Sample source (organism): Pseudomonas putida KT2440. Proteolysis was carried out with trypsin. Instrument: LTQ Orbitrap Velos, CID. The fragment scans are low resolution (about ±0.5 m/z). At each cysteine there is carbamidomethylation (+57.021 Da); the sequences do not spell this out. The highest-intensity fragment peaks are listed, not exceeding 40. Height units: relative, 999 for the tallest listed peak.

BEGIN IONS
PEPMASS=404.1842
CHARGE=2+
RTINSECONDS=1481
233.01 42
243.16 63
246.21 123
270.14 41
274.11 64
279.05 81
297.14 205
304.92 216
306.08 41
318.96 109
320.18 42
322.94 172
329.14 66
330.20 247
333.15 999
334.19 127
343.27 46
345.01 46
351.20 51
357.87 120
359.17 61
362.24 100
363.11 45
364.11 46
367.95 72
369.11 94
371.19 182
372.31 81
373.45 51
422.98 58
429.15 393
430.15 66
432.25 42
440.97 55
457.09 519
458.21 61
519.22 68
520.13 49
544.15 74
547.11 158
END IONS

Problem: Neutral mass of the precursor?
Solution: Subtract 1.00728 from the m/z and multiply the result by 2: 806.354 Da.

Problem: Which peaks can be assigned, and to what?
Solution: y2 = 246.21, y3 = 333.15, y4 = 432.25, y5 = 547.11, b2-H2O = 243.16, b4-H2O = 457.09, b5-H2O = 544.15, a2 = 233.01, b4-H2O isotope = 458.21

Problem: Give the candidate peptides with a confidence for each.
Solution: EMDVSAR
Estimated confidence: 95%

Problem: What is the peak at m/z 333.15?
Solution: Ion: y3. m/z: 333.15. Corresponds to the last 3 residues (SAR), charge 1+.

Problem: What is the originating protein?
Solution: LPS-assembly lipoprotein LptE (lptE, Q88DN0), residues 34 to 40.

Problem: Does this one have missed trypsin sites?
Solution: None were missed.